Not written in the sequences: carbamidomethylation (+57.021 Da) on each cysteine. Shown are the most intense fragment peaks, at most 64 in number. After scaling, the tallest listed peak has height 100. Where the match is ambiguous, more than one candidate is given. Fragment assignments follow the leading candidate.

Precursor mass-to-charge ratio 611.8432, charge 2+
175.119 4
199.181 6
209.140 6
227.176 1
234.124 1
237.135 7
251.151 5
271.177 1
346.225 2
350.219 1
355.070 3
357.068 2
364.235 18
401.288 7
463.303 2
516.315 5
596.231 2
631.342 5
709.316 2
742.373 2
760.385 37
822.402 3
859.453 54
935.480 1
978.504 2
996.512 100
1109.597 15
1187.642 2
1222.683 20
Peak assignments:
175.119,y1
199.181,a2
209.140,internal HV-CO
227.176,b2
237.135,internal HV
251.151,internal LH
271.177,y2-NH3
346.225,b3-H2O
350.219,internal LHV
364.235,b3
401.288,y3
463.303,b4
516.315,y4
631.342,y5
742.373,y6-H2O
760.385,y6
822.402,b7
859.453,y7
935.480,b8
978.504,y8-H2O
996.512,y8
1109.597,y9
1222.683,precursor
Leading candidate: ILHVEDDILR - 0.99
Monoisotopic mass: 1221.6717 Da
Share of listed intensity explained: 96%
Backbone bonds with an ion: 9 of 9
Observed mass: 1221.672 Da
Order taken from the database: none

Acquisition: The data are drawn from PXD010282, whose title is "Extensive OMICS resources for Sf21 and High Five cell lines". Species in the dataset: Spodoptera frugiperda and Trichoplusia ni. The sample: strain: High Five; material: cells; extract: tryptic peptides, high pH reversed-phase prefractionated; method: MaxQuant Andromeda peak list, HCD FTMS. For digestion, trypsin was used. Charge deconvolution was applied to those fragments whose charge was readable.